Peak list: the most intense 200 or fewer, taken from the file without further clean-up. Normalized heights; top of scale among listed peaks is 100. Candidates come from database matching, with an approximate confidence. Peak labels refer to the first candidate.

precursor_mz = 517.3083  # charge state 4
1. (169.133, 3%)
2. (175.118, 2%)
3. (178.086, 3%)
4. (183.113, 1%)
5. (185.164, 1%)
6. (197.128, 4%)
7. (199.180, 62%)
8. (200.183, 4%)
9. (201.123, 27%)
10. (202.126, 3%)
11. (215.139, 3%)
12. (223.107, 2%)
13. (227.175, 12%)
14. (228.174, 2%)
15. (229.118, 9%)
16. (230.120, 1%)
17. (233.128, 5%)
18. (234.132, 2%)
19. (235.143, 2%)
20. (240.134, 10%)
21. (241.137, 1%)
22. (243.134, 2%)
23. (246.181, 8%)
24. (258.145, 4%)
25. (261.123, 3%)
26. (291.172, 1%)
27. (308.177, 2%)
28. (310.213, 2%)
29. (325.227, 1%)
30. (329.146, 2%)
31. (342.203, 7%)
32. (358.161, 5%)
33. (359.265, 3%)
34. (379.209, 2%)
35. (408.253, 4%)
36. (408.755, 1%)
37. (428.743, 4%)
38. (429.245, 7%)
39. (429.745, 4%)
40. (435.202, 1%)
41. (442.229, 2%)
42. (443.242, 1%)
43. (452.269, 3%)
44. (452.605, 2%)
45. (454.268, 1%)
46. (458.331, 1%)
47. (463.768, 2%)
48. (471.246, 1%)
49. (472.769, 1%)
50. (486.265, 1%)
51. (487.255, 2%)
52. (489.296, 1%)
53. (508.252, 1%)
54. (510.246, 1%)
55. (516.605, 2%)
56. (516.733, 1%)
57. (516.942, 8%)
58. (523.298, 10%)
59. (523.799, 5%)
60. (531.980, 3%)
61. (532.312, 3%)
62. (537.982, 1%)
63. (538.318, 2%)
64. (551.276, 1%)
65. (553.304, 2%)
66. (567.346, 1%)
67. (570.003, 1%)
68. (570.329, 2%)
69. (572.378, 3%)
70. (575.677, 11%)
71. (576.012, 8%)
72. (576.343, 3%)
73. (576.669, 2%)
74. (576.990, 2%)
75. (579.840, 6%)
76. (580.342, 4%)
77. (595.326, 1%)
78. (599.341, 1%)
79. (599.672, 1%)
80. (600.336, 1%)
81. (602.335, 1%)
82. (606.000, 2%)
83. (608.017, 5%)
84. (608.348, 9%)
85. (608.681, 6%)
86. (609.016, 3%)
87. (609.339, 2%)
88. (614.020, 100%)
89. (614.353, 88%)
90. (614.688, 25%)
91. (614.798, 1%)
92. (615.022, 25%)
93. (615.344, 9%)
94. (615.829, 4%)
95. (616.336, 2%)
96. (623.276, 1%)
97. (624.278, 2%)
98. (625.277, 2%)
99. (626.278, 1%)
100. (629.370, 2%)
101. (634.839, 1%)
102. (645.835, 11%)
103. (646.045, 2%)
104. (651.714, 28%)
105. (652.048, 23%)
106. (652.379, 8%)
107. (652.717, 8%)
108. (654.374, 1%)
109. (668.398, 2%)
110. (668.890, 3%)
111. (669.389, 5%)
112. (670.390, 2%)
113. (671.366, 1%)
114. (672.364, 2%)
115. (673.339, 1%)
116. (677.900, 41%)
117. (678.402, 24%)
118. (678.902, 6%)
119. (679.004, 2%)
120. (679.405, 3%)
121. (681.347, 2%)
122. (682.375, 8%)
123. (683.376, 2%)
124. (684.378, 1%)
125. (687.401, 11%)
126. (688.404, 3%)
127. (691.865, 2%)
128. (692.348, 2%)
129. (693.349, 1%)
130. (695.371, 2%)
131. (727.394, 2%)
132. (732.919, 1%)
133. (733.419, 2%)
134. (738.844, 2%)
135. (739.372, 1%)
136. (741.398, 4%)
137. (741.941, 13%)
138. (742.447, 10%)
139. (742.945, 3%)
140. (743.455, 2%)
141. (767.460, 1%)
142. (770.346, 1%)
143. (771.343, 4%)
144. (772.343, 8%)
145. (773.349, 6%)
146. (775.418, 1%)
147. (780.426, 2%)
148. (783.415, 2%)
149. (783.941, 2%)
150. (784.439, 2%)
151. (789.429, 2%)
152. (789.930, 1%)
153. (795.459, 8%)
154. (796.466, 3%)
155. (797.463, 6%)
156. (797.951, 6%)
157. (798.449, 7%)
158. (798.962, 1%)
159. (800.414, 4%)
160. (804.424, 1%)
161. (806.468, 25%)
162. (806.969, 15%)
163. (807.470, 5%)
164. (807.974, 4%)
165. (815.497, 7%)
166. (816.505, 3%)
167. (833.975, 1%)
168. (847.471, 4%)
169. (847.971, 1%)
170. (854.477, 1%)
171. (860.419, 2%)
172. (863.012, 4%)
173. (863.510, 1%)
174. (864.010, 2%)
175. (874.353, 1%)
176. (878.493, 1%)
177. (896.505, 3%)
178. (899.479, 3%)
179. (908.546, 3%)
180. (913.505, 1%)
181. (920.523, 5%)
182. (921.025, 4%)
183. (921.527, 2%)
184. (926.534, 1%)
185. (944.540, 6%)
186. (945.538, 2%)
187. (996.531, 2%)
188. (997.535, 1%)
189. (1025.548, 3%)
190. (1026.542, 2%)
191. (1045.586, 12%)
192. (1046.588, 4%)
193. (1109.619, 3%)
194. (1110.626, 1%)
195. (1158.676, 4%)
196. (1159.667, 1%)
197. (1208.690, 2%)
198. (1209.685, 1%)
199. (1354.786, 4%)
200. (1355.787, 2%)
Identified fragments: 246.181: y2; 359.265: y3; 458.331: y4; 572.378: y5; 687.401: y6; 815.497: y7; 408.253: y7(2+); 944.540: y8; 472.769: y8(2+); 1045.586: y9; 523.298: y9(2+); 1158.676: y10; 579.840: y10(2+); 629.370: y11(2+); 1354.786: y12; 677.900: y12(2+); 452.269: y12(3+); 741.941: y13(2+); 806.468: y14(2+); 537.982: y14(3+); 863.012: y15(2+); 575.677: y15(3+); 920.523: y16(2+); 614.020: y16(3+); 651.714: y17(3+); 227.175: b2; 342.203: b3; 908.546: b8; 854.477: b15(2+); 669.389: y6-H2O; 926.534: y8-H2O; 463.768: y8-H2O(2+); 668.890: y12-H2O(2+); 797.463: y14-H2O(2+); 797.951: y14-NH3(2+); 199.180: a2; 169.133: int PV-CO; 197.128: int PV; 201.123: int ID-CO; 215.139: int IT; 229.118: int ID; 240.134: int EK-H2O; 243.134: int IE; 258.145: int EK; 310.213: int PVI; 329.146: int DNV; 358.161: int DIE; 442.229: int DNVL; 454.268: int EKPV; 471.246: int IDIE; 668.398: int PVITEK; 200.183: a2+i; 202.126: int ID-CO+i; 230.120: int ID+i; 241.137: int EK-H2O+i; 408.755: y7(2+)+i; 452.605: y12(3+)+i; 523.799: y9(2+)+i; 538.318: y14(3+)+i; 576.012: y15(3+)+i; 576.343: y15(3+)+2i; 580.342: y10(2+)+i; 614.353: y16(3+)+i; 614.688: y16(3+)+2i; 615.022: y16(3+)+3i; 652.048: y17(3+)+i; 652.379: y17(3+)+2i; 652.717: y17(3+)+3i; 670.390: y6-H2O+i; 678.402: y12(2+)+i; 678.902: y12(2+)+2i; 679.405: y12(2+)+3i; 688.404: y6+i; 742.447: y13(2+)+i; 742.945: y13(2+)+2i; 798.449: y14-NH3(2+)+i; 806.969: y14(2+)+i; 807.470: y14(2+)+2i; 807.974: y14(2+)+3i; 816.505: y7+i; 863.510: y15(2+)+i; 864.010: y15(2+)+2i; 921.025: y16(2+)+i; 921.527: y16(2+)+2i; 945.538: y8+i; 1046.588: y9+i; 1355.787: y12+i
Potential peptides: {"LIDIEKPVITEKDNVLVK": "confident, 99%"}
PTMs: none
Formula: C94H164N22O29
Calculated mass: 2065.2035 Da
Precursor mass error: +0.3 ppm
Bonds covered: 16 of 17
Order taken from the database: V17-K18

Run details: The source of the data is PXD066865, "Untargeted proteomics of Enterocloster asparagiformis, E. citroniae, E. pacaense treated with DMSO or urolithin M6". Recorded for this sample: material: cell lysate; treatment: vehicle (DMSO); time: 4 h. The digesting enzyme was trypsin. Acquisition was done on Orbitrap Fusion.